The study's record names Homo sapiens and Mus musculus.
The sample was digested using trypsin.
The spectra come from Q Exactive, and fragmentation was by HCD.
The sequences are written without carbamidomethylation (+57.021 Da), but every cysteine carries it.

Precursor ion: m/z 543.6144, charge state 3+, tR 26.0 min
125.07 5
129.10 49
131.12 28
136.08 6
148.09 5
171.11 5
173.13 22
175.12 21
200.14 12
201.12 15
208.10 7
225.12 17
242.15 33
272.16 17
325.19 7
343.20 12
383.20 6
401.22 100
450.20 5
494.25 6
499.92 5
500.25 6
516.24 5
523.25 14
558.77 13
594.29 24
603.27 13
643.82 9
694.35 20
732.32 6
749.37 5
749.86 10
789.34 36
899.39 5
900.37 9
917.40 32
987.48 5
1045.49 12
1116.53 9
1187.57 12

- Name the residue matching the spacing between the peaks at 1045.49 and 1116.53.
  The observed gap, 71.04, agrees with the residue mass of alanine (A), 71.04.

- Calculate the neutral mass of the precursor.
  (m/z − 1.00728) × 3 = 1627.821 Da.

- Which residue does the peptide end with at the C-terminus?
  R = arginine.

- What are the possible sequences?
  IQTVAAKQGESDPER, very strong

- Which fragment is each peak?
  171.11 = internal VA, 173.13 = internal TV-28, 175.12 = y1, 200.14 = internal AK, 201.12 = internal TV, 225.12 = b2-17, 242.15 = b2, 272.16 = internal TVA, 325.19 = b3-18, 343.20 = b3, 401.22 = y3, 450.20 = y8-18^2, 516.24 = y4, 523.25 = y9^2, 558.77 = y10^2, 594.29 = y11^2, 603.27 = y5, 643.82 = y12^2, 694.35 = y13^2, 732.32 = y6, 749.37 = y14-18^2, 749.86 = y14-17^2, 789.34 = y7, 899.39 = y8-18, 900.37 = y8-17, 917.40 = y8, 1045.49 = y9, 1116.53 = y10, 1187.57 = y11